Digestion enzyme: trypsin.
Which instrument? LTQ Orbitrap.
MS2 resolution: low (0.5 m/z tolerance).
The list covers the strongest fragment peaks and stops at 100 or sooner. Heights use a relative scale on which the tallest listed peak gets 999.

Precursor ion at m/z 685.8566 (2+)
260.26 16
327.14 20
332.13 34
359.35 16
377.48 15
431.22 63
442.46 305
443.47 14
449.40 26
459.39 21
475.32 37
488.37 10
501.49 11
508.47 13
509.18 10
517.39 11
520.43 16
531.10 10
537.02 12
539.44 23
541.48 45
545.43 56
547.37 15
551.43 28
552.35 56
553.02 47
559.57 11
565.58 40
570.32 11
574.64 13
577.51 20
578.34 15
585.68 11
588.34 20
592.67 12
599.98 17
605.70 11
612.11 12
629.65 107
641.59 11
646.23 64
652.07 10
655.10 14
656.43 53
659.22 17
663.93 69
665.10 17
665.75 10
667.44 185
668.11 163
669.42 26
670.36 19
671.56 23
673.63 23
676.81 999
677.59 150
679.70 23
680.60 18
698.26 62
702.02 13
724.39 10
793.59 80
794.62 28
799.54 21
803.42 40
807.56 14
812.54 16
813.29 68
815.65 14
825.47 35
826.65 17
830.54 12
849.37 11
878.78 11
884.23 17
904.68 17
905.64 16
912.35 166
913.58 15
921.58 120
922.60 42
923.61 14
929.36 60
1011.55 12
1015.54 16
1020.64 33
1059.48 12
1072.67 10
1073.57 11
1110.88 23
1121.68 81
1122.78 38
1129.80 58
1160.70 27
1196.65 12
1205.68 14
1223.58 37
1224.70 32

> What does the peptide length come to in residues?
13 residues in total.

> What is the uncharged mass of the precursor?
Neutral mass: 1369.699 Da; formula: (m/z − 1.00728) × 2.

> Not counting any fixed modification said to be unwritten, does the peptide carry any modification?
No, none.

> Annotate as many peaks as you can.
442.46 [y4] | 541.48 [y5] | 656.43 [y6] | 803.42 [y7] | 1129.80 [y11] | 565.58 [y11²⁺] | 929.36 [b9] | 551.43 [b6-NH3] | 698.26 [b7-NH3] | 813.29 [b8-NH3] | 912.35 [b9-NH3] | 1121.68 [b11-H2O] | 676.81 [parent-H2O²⁺] | 443.47 [y4 isotope] | 1122.78 [b11-H2O isotope]

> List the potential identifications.
QLGGPDFDVPLGR
Estimated probability: 99%

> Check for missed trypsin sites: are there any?
Zero missed sites.

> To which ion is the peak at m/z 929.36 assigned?
The peak at m/z 929.36 is b9: the first 9 residues (QLGGPDFDV), charge 1+.

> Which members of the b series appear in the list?
b9.

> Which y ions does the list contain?
y4, y5, y6, y7 and y11.